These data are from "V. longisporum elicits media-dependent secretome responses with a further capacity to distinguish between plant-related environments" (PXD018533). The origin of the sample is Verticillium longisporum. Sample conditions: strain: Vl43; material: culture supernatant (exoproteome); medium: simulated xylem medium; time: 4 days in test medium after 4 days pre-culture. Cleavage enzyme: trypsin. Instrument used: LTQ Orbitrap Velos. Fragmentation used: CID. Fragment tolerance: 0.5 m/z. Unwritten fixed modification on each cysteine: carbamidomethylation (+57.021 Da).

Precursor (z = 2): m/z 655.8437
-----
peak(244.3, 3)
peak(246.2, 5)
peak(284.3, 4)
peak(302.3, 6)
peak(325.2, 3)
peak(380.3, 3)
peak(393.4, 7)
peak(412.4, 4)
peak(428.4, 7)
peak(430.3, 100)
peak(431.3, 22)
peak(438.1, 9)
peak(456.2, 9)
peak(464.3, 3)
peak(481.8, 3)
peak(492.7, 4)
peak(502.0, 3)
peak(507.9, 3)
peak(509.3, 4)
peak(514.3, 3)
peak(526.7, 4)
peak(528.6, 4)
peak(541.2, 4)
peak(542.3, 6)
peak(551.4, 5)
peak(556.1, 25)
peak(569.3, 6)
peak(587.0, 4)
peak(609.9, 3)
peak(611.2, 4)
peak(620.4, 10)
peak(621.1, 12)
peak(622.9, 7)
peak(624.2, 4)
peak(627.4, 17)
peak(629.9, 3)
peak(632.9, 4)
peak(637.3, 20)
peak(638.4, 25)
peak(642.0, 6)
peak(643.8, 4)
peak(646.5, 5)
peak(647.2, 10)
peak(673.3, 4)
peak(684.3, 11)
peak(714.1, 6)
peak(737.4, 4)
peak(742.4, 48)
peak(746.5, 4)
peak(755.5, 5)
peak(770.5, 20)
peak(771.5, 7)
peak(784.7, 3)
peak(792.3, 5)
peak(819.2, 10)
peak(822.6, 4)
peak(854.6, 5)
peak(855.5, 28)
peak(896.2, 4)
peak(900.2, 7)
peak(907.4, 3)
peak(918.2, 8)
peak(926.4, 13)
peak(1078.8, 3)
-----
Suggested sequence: LSLAAIDAYM[Oxidation]AR
Posterior probability: 99%
Lower-ranked matches: n/a
Chemical formula: C57H95N15O18S; Calculated mass: 1309.6700 Da; Mass error: +2.2 ppm; Explained intensity: 31%; Stretches of unproven order: L1-A4, Y9-M10, A11-R12
Fragment ions:
-----
peak(244.3, 3) (?)
peak(246.2, 5) (y2)
peak(284.3, 4) (?)
peak(302.3, 6) (?)
peak(325.2, 3) (?)
peak(380.3, 3) (?)
peak(393.4, 7) (?)
peak(412.4, 4) (?)
peak(428.4, 7) (?)
peak(430.3, 100) (?)
peak(431.3, 22) (?)
peak(438.1, 9) (b5-H2O)
peak(456.2, 9) (b5)
peak(464.3, 3) (?)
peak(481.8, 3) (?)
peak(492.7, 4) (?)
peak(502.0, 3) (?)
peak(507.9, 3) (?)
peak(509.3, 4) (?)
peak(514.3, 3) (?)
peak(526.7, 4) (?)
peak(528.6, 4) (?)
peak(541.2, 4) (?)
peak(542.3, 6) (?)
peak(551.4, 5) (b6-H2O)
peak(556.1, 25) (y4)
peak(569.3, 6) (b6)
peak(587.0, 4) (?)
peak(609.9, 3) (?)
peak(611.2, 4) (?)
peak(620.4, 10) (?)
peak(621.1, 12) (?)
peak(622.9, 7) (?)
peak(624.2, 4) (?)
peak(627.4, 17) (y5)
peak(629.9, 3) (?)
peak(632.9, 4) (?)
peak(637.3, 20) (?)
peak(638.4, 25) (?)
peak(642.0, 6) (?)
peak(643.8, 4) (?)
peak(646.5, 5) (?)
peak(647.2, 10) (?)
peak(673.3, 4) (?)
peak(684.3, 11) (b7)
peak(714.1, 6) (?)
peak(737.4, 4) (b8-H2O)
peak(742.4, 48) (y6)
peak(746.5, 4) (?)
peak(755.5, 5) (b8)
peak(770.5, 20) (?)
peak(771.5, 7) (?)
peak(784.7, 3) (?)
peak(792.3, 5) (?)
peak(819.2, 10) (?)
peak(822.6, 4) (?)
peak(854.6, 5) (?)
peak(855.5, 28) (y7)
peak(896.2, 4) (?)
peak(900.2, 7) (?)
peak(907.4, 3) (?)
peak(918.2, 8) (?)
peak(926.4, 13) (y8)
peak(1078.8, 3) (?)
-----